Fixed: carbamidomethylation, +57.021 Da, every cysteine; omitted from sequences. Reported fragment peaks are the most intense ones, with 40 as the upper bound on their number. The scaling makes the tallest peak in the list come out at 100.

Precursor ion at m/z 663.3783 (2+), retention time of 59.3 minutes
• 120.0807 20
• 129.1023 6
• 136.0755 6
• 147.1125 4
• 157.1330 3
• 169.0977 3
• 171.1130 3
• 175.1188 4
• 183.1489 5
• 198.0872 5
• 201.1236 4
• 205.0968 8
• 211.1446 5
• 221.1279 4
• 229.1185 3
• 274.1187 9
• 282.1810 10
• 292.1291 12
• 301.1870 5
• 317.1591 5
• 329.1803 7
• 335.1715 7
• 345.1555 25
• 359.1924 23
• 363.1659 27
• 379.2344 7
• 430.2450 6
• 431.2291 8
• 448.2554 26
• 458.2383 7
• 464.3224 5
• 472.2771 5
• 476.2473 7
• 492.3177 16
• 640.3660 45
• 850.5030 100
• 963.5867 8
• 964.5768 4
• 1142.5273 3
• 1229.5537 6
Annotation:
mz,ion
147.11,y(1)
359.19,y(3)
472.28,y(4)
640.37,y(6)
850.50,y(8)
963.59,y(9)
205.10,b(2)
292.13,b(3)
363.17,b(4)
476.25,b(5)
129.10,y(1)-H2O
274.12,b(3)-H2O
345.16,b(4)-H2O
458.24,b(5)-H2O
335.17,a(4)
448.26,a(5)
169.10,int PA
183.15,int IP-CO
211.14,int IP
282.18,int AIP
329.18,int GSAI
379.23,int PIPA
492.32,int PIPAL
120.08,immonium F
Assignment: FGSAIPIPALPDK
Conf.: almost certain
Competing matches: none found
Modifications: none
Monoisotopic mass: 1324.7391 Da
Precursor mass error: +2.2 ppm
Share of listed intensity explained: 84%
Stretches of unproven order: F1-G2, P6-I7, P8-A9, P11-D12

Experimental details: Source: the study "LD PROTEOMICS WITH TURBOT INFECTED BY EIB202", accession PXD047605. The sample material stems from Scophthalmus maximus. Turbot were injected intraperitoneally with PBS, live Edwardsiella piscicida EIB202, or inactivated EIB202 to test how immune stimulation changes the liver lipid droplet proteome. Liver lipid droplets were isolated 48 hours after injection and analysed by label-free quantitative proteomics. Conditions of this sample: material: liver lipid droplets; time: 48 hours post-injection; treatment: PBS injection (control). Proteolysis was carried out with trypsin. Which instrument and fragmentation? Q Exactive HF and HCD.